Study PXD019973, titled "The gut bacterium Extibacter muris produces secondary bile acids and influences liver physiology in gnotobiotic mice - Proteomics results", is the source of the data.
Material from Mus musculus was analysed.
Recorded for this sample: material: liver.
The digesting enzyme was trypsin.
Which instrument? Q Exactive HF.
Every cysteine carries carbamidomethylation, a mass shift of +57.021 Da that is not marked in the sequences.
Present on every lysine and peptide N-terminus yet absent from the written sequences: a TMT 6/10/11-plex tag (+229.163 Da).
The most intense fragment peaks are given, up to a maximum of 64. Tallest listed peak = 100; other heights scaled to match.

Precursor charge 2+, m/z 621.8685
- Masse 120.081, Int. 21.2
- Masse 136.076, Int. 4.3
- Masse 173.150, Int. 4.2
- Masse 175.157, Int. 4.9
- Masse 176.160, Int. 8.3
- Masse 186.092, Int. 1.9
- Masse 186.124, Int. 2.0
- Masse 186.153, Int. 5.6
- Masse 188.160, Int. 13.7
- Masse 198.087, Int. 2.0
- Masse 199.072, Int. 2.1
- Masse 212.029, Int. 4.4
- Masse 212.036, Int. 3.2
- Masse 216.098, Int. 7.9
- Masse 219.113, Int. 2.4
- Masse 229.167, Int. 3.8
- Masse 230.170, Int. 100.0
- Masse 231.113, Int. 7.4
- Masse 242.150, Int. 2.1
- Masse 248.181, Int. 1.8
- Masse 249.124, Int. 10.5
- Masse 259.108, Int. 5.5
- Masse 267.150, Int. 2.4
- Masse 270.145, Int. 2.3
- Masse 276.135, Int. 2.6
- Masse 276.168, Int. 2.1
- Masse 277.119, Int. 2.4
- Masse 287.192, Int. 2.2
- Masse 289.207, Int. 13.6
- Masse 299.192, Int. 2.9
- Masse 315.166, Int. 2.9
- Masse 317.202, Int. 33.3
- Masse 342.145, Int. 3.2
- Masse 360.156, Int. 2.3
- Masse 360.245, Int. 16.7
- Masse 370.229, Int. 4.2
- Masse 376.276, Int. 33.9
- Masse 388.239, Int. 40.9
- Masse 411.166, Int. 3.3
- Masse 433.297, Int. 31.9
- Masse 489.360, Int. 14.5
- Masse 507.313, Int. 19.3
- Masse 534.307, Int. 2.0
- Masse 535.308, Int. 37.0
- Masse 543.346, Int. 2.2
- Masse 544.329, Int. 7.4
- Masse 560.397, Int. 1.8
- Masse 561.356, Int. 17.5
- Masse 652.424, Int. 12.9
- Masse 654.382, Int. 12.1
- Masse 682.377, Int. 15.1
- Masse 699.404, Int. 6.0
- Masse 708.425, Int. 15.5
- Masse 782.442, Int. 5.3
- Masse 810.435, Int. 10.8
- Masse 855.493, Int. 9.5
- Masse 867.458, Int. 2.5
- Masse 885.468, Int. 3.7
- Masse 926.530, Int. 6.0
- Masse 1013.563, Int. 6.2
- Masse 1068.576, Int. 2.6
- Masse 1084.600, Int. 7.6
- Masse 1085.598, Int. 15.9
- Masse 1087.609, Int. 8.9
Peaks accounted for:
F immonium 120.081
internal AF 219.113
cleaved tag 230.170
internal FQ 276.135
a1 289.207
b1 317.202
a2 360.245
b2-H2O 370.229
y1 376.276
b2 388.239
y2 433.297
a3 507.313
b3 535.308
y3-H2O 543.346
y3-NH3 544.329
y3 561.356
a4 654.382
b4 682.377
y4 708.425
a5 782.442
b5 810.435
y5 855.493
b6 867.458
y6 926.530
Rank 1: SAFFQGK
Reliability: almost certain, 99%
Other contenders: none close
Formula: C53[13C]8H93N11[15N]2O14; Monoisotopic mass: 1241.7174 Da; Mass error: +4.1 ppm; Share of listed intensity explained: 69%; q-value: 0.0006; Protein's organism: Mus musculus; Precursor neutral mass: 1241.722 Da; Specificity: one end was not made by the enzyme